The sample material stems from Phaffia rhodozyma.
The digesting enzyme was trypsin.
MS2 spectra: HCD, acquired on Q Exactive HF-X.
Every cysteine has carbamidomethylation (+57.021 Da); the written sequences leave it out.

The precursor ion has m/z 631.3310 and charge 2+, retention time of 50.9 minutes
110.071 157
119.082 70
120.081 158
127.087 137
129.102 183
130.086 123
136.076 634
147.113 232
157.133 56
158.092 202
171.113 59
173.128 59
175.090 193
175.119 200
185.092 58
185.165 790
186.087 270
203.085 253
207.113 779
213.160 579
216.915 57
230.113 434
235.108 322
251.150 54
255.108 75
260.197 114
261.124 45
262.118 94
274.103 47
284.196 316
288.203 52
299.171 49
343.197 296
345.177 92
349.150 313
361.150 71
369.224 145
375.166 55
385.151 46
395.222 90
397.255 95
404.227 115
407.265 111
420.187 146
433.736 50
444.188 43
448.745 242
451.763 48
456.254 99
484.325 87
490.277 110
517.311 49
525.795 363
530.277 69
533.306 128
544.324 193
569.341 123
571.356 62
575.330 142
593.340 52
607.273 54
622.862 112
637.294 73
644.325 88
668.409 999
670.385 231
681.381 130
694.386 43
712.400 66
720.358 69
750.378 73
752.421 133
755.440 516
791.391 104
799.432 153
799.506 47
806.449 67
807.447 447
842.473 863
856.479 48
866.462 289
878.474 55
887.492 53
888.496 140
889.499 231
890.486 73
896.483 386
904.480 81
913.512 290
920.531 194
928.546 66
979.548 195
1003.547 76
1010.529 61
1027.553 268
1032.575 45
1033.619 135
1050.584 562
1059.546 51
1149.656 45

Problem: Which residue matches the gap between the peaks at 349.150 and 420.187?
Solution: The step is 71.037; alanine (A) has residue mass 71.037 and matches it.

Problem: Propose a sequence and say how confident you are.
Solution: SFNASSPSPVLR
ID confidence: almost certain, 99%

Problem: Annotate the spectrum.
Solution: 120.081 (immonium F) | 158.092 (y1-NH3+) | 175.119 (y1+) | 207.113 (a2+) | 235.108 (b2+) | 288.203 (y2+) | 349.150 (b3+) | 420.187 (b4+) | 448.745 (y9-NH3++) | 484.325 (y4+) | 571.356 (y5+) | 668.409 (y6+) | 755.440 (y7+) | 842.473 (y8+) | 896.483 (y9-NH3+) | 913.512 (y9+) | 1010.529 (y10-NH3+) | 1027.553 (y10+)

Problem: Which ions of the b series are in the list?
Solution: b2, b3 and b4.

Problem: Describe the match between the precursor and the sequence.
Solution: Referenced to the computed m/z of 631.3304, the error is +0.9 ppm.

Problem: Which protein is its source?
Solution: Uncharacterized protein (A0A0F7SHE2), residues 55 to 66.

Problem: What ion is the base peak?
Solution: m/z 668.409 is identified as y6+, representing the last 6 residues (PSPVLR), charge 1+.